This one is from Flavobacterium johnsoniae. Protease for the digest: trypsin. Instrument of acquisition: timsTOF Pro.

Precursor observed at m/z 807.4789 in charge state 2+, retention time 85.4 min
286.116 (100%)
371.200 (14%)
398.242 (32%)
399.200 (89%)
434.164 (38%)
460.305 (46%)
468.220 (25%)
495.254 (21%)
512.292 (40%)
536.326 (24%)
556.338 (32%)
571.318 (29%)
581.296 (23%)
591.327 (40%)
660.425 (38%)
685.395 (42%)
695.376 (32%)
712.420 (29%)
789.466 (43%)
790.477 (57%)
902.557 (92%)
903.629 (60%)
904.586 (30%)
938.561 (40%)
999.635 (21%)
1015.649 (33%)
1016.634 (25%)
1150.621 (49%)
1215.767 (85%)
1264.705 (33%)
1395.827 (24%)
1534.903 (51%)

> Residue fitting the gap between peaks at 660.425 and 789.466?
Observed 129.041, residue mass 129.043, matched to glutamate (E).

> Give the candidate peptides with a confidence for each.
NNGIISLIESITVIK
Assignment confidence: 99%
Competing matches: n/a

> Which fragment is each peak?
b3 = 286.116, NGII internal = 398.242, b4 = 399.200, y4 = 460.305, b5-NH3 = 495.254, b5 = 512.292, b6-H2O = 581.296, y6 = 660.425, b7-NH3 = 695.376, y7 = 789.466, y8 = 902.557, y9 = 1015.649, y11 = 1215.767

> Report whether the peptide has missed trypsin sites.
The peptide contains none.

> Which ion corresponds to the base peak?
The signal at m/z 286.116 corresponds to b3, namely the first 3 residues (NNG), charge 1+.

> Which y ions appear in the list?
y4, y6, y7, y8, y9 and y11.

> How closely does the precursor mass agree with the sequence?
By calculation the m/z is 807.4773, which means an error of +2.0 ppm.